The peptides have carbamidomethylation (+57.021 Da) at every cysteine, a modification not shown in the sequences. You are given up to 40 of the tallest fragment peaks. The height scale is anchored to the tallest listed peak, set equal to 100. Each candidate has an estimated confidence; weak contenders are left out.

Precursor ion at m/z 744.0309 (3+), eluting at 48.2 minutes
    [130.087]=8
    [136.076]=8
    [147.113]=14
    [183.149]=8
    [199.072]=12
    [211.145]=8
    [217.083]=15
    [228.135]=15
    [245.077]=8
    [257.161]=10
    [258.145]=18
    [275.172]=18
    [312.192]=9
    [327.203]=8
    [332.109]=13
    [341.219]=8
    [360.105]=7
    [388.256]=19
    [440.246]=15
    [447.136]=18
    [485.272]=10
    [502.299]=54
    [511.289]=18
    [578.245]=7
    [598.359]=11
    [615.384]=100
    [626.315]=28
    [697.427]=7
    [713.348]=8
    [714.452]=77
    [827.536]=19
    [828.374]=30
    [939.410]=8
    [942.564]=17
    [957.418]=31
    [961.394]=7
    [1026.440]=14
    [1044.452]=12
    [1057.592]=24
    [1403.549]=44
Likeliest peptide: PLTQADSDESEDDLVLNLQK (prob. 99%)
Elemental formula: C93H152N24O39; Calculated mass: 2229.0649 Da; Share of listed intensity explained: 97%; Backbone bonds with an ion: 18 of 19; Species: Homo sapiens; Observed mass: 2229.071 Da; Order not fixed by the main ion series: P1-L2
Explained peaks: 615.384 [y5], 714.452 [y6], 502.299 [y4], 1403.549 [b13], 957.418 [b9], 828.374 [b8], 626.315 [b6], 1057.592 [y9], 827.536 [y7], 388.256 [y3], 511.289 [b5], 447.136 [int DSDE], 275.172 [y2], 258.145 [y2-17], 942.564 [y8], 228.135 [int LN], 440.246 [b4], 217.083 [int ES], 147.113 [y1], 1026.440 [b10-18], 332.109 [int SDE], 1044.452 [b10], 199.072 [int ES-18], 598.359 [y5-17], 257.161 [y2-18], 485.272 [y4-17], 312.192 [b3], 713.348 [b7], 130.087 [y1-17], 183.149 [a2], 245.077 [int DE], 327.203 [int VLN], 341.219 [int LNL], 211.145 [b2], 939.410 [b9-18], 360.105 [int EDD], 697.427 [y6-17]

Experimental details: Organism: Homo sapiens. The data were collected using HCD fragmentation.